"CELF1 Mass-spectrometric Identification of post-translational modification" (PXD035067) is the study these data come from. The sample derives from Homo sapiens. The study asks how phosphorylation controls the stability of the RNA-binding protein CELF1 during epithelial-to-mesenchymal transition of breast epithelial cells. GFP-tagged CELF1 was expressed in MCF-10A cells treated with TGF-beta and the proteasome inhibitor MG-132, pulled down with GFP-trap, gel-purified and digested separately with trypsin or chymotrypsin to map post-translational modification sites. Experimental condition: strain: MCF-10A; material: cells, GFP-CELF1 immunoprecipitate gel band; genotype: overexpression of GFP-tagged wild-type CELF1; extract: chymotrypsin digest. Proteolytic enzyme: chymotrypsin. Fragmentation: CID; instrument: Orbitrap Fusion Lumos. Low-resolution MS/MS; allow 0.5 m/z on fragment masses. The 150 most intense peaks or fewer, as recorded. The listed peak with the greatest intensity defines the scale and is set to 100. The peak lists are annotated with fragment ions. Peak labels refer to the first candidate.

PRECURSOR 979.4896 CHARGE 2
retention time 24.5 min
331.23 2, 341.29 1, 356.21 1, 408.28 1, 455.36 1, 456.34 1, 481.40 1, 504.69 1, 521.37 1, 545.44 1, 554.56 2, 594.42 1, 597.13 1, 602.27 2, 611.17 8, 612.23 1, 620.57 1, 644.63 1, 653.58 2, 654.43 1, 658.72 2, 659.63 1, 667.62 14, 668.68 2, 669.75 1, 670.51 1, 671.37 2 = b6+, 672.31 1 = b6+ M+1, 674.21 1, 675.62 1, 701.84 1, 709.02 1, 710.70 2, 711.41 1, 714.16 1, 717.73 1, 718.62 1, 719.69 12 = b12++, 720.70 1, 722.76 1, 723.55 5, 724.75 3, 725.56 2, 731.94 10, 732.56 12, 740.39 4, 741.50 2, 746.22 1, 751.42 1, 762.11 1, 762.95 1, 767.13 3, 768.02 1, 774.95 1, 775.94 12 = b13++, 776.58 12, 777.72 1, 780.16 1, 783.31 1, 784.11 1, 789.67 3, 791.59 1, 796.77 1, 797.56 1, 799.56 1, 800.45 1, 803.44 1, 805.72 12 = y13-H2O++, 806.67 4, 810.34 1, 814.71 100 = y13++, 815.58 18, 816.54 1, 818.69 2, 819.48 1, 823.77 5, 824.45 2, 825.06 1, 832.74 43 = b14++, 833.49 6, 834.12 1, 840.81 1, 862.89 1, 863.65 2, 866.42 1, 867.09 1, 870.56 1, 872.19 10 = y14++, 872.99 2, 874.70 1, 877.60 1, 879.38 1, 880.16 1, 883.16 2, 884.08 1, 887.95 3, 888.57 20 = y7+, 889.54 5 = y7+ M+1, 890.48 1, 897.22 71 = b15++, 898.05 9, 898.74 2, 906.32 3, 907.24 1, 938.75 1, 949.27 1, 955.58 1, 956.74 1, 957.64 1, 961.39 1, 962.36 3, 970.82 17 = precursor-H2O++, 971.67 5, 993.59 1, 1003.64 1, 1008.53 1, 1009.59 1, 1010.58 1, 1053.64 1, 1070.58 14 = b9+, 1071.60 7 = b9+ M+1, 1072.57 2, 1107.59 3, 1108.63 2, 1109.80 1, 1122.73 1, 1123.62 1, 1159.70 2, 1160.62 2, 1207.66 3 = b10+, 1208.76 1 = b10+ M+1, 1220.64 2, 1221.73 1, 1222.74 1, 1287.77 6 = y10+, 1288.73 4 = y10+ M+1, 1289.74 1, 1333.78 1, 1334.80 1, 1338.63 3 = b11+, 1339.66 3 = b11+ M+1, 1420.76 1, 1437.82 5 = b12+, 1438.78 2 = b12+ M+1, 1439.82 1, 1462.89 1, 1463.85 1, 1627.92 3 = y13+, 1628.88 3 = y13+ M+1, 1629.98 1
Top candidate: SKDPNEKRDHMVLLEF 99%
Error: -4.1 ppm
Share of listed intensity explained: 60%
Bond coverage: 10 of 15
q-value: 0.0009
From protein: Green fluorescent protein (GFP, P42212)
Location: 208-223
Precursor neutral mass: 1956.965 Da
Order taken from the database: S1-K2, P4-E6, K7-D9